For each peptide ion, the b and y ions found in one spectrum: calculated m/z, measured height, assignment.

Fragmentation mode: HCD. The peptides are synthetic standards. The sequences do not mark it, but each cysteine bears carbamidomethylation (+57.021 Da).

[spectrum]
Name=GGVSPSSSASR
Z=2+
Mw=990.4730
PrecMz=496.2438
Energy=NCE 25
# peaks
214.119[19%] [b3]
301.151[37%] [b4]
333.188[1%] [y3]
346.172[49%] [y7^2]
389.688[55%] [y8^2]
398.203[2%] [b5]
420.220[3%] [y4]
439.222[2%] [y9^2]
507.252[4%] [y5]
594.284[10%] [y6]
691.337[100%] [y7]
778.369[36%] [y8]

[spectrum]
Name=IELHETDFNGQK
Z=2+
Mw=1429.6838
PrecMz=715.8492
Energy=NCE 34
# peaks
147.113[31%] [y1]
243.134[100%] [b2]
275.171[10%] [y2]
332.193[30%] [y3]
356.218[5%] [b3]
362.187[9%] [b6^2]
446.236[19%] [y4]
493.277[31%] [b4]
538.244[100%] [y9^2]
578.767[5%] [b10^2]
593.304[40%] [y5]
594.786[25%] [y10^2]
622.320[24%] [b5]
659.307[7%] [y11^2]
708.331[17%] [y6]
723.367[7%] [b6]
809.379[71%] [y7]
838.394[26%] [b7]
938.421[88%] [y8]
985.463[9%] [b8]
1075.480[41%] [y9]
1099.505[4%] [b9]
1156.527[11%] [b10]
1188.564[16%] [y10]
1284.585[4%] [b11]

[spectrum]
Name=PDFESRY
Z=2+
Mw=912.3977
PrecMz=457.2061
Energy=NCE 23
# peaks
182.081[26%] [y1]
213.087[59%] [b2]
338.182[2%] [y2]
351.166[2%] [y5^2]
360.155[11%] [b3]
366.669[9%] [b6^2]
425.214[26%] [y3]
489.198[9%] [b4]
554.257[28%] [y4]
701.325[100%] [y5]
732.331[10%] [b6]
816.352[98%] [y6]

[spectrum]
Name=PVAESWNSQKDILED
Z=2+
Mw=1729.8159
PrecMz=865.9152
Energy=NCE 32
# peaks
134.045[58%] [y1]
197.128[91%] [b2]
263.087[10%] [y2]
268.166[49%] [b3]
376.171[11%] [y3]
397.208[38%] [b4]
484.240[21%] [b5]
621.791[100%] [b11^2]
670.320[14%] [b6]
678.333[23%] [b12^2]
732.377[27%] [y6]
784.362[12%] [b7]
947.468[14%] [y8]
999.453[18%] [b9]
1061.511[13%] [y9]
1127.548[11%] [b10]
1242.575[27%] [b11]
1247.590[9%] [y10]
1334.622[12%] [y11]
1355.659[20%] [b12]
1534.702[16%] [y13]

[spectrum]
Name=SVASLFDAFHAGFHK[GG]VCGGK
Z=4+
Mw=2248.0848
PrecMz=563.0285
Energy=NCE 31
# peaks
131.081[13%] [y3^2]
147.113[15%] [y1]
187.108[66%] [b2]
204.134[8%] [y2]
258.145[11%] [b3]
261.156[20%] [y3]
421.186[20%] [y4]
450.229[5%] [y7^2]
510.586[5%] [y13^3]
520.255[13%] [y5]
552.274[6%] [y9^2]
587.793[13%] [y10^2]
597.951[24%] [y15^3]
635.646[9%] [y16^3]
656.322[42%] [y11^2]
664.656[6%] [y17^3]
682.660[5%] [b18^3]
688.335[5%] [y18^3]
729.857[27%] [y12^2]
762.393[14%] [y6]
765.375[33%] [y13^2]
822.889[77%] [y14^2]
896.423[100%] [y15^2]
899.452[9%] [y7]
952.965[13%] [y16^2]
996.481[9%] [y17^2]
1103.542[14%] [y9]